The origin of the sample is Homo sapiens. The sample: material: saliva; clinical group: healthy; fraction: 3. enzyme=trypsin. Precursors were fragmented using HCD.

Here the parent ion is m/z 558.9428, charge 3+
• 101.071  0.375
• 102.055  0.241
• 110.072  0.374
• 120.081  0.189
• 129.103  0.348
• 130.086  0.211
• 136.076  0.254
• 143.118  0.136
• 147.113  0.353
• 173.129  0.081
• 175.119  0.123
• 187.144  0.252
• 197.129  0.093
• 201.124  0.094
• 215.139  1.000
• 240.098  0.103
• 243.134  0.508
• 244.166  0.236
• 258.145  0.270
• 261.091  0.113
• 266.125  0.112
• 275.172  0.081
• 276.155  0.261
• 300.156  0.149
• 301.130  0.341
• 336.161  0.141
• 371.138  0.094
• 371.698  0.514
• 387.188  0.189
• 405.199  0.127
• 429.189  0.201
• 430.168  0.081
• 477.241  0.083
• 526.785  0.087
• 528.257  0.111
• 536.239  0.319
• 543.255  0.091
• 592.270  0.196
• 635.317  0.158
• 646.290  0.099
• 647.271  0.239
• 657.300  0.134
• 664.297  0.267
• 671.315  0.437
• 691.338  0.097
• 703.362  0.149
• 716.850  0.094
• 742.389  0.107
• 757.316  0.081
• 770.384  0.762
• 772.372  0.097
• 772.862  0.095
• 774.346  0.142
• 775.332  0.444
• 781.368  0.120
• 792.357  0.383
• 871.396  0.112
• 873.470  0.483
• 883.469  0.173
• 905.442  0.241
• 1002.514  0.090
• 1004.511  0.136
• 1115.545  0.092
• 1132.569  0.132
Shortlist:
- LEYHQVIQQMEQ[+0.9840]K [near certain]
Theoretical neutral mass: 1673.8083 Da
Mass error: -1.0 ppm
Matched intensity: 74%
Cleavages seen: 12 of 12
Protein's organism: Homo sapiens
Precursor neutral mass: 1673.807 Da
Order not shown by the fragments: none
Assigned peaks:
147.11 y1+ +K
276.16 y2+ +Q[+0.9840]
405.20 y3+ +E
536.24 y4+ +M
664.30 y5+ +Q
792.36 y6+ +Q
905.44 y7+ +I
1004.51 y8+ +V
1132.57 y9+ +Q
635.32 y10++ +H
716.85 y11++ +Y
781.37 y12++ +E
243.13 b2+ +LE
543.26 b4+ +YH
671.32 b5+ +Q
336.16 b5++
770.38 b6+ +V
883.47 b7+ +I
129.10 y1-H2O+
130.09 y1-NH3+
258.15 y2-H2O+
387.19 y3-H2O+
646.29 y5-H2O+
647.27 y5-NH3+
774.35 y6-H2O+
775.33 y6-NH3+
1115.55 y9-NH3+
772.37 y12-H2O++
772.86 y12-NH3++
691.34 b11-H2O++
215.14 a2+
742.39 a6+
261.09 int(ME)
266.13 int(HQ)
301.13 int(YH)
429.19 int(YHQ)
528.26 int(YHQV)
101.07 immonium Q
102.06 immonium E
110.07 immonium H
136.08 immonium Y